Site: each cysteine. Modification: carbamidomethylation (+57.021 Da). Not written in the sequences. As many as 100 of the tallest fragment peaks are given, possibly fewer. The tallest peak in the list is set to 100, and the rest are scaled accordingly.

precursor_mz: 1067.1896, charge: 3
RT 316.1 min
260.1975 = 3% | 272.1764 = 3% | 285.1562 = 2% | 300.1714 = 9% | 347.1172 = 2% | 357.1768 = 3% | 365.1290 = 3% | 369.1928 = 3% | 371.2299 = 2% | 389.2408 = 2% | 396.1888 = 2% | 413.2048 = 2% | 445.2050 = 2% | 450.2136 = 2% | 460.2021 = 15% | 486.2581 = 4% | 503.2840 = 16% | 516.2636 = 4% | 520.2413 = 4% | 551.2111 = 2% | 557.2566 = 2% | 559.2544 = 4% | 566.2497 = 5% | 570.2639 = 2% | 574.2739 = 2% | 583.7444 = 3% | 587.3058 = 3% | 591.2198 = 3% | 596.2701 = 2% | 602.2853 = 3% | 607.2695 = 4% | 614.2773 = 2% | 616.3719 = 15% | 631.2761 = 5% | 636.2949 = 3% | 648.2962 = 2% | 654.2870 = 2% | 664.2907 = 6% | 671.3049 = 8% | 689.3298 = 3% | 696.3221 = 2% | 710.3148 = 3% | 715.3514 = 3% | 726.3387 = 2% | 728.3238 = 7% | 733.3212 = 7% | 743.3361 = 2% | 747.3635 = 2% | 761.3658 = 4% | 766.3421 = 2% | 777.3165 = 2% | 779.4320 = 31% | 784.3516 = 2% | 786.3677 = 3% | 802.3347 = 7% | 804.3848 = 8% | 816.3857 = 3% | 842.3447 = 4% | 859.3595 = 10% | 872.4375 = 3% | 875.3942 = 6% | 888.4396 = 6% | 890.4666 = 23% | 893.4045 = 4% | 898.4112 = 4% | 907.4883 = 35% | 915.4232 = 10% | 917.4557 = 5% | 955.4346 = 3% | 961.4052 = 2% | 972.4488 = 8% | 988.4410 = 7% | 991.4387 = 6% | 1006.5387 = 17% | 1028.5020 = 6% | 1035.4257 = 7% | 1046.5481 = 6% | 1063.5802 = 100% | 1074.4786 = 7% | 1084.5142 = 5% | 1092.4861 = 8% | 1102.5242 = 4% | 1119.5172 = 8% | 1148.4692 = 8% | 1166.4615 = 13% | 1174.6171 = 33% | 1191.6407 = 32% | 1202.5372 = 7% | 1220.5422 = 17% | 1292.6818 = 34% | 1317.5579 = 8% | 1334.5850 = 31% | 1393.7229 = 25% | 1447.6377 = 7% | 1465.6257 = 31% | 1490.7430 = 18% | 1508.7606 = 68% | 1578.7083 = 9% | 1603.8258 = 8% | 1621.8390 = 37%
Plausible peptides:
1. IWCFGPETTGANMLIDTTQGVQYLNEIK, very high
Elemental formula: C142H219N35O45S2
Theoretical neutral mass: 3198.5366 Da
Precursor mass error: +3.2 ppm
Bonds covered: 21 of 27
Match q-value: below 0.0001
Protein: Elongation factor 2, putative (BN1205_043820, B6KID3)
Protein positions: 623-650
Residues the ladder does not order: I1-W2, P6-T8, G10-A11, G20-V21, I27-K28
Peak identities: y9 at 1063.5802; y13 at 1508.7606; y14 at 1621.8390; y7 at 907.4883; y11 at 1292.6818; y10-NH3 at 1174.6171; y10 at 1191.6407; b12 at 1334.5850; b13 at 1465.6257; y6 at 779.4320; y12 at 1393.7229; y7-NH3 at 890.4666; y13-H2O at 1490.7430; b11 at 1220.5422; y4 at 503.2840; b3 at 460.2021; y5 at 616.3719; b14 at 1578.7083; b2 at 300.1714; y14-H2O at 1603.8258; b9 at 1092.4861; b12-NH3 at 1317.5579; b11-H2O at 1202.5372; b9-H2O at 1074.4786; y9-NH3 at 1046.5481; b8 at 991.4387; b5 at 664.2907; internal YLNE at 520.2413; y4-NH3 at 486.2581; b4 at 607.2695; internal LNE at 357.1768; a2 at 272.1764; a5 at 636.2949; internal CFG at 365.1290; y2 at 260.1975; y3 at 389.2408; y3-H2O at 371.2299; b6-H2O at 743.3361; internal QGV at 285.1562; internal WCFG at 551.2111; internal WC at 347.1172; internal PETTGA at 557.2566

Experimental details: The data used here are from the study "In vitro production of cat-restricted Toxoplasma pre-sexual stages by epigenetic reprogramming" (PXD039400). Species in the dataset: Homo sapiens and Toxoplasma gondii RH. The sample: strain: RH AP2XII-1 mAID / AP2XI-2 mAID; material: infected human foreskin fibroblast cells; genotype: AP2XII-1 and AP2XI-2 conditional double knockdown (auxin-inducible degron); treatment: indole-3-acetic acid (AP2 depletion); time: 48 h; medium: DMEM with 10% fetal bovine serum. The proteins had been digested by trypsin. Spectra from Q Exactive HF.